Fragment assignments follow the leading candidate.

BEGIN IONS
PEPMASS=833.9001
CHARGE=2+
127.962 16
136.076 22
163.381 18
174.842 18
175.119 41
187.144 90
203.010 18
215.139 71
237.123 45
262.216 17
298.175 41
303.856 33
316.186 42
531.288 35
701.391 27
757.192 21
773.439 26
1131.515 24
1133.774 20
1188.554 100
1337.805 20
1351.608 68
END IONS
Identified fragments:
175.119	y1
531.288	y4
701.391	y6
1131.515	y10
1188.554	y11
1351.608	y12
215.139	b2
316.186	b3
298.175	b3-H2O
187.144	a2
136.076	Imm-Y
Peptide call: TLTYGDT[Formyl]DAAVQLDR
Confidence: highly likely, 85%
Also possible: none close
Chemical formula: C70H111N19O28
Calculated monoisotopic mass: 1665.7846 Da
Precursor mass error: +0.6 ppm
Explained intensity: 69%
Cleavages seen: 7 of 14
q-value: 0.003
Protein match: Putative Surface associated S-layer protein (NCAV_0187, A0A2K5AP30)
Protein positions: 180-194
Species: Candidatus Nitrosocaldus
Neutral mass: 1665.786 Da
Stretches of unproven order: T1-L2, D6-A9, A10-V11, Q12-D14

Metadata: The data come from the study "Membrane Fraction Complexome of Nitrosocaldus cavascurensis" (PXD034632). Organism of origin: Candidatus Nitrosocaldus cavascurensis. Sample details: material: cell membrane fraction; medium: freshwater medium with 1 mM ammonium chloride and 1 mM pyruvate; setting: bioreactor batch culture at 68 °C, pH 7.0; extract: n-dodecyl-beta-D-maltoside solubilized membrane proteins, blue-native PAGE gel bands. Proteins were digested with trypsin. The measurements were made on Q Exactive HF. Charge deconvolution was applied to those fragments whose charge was readable.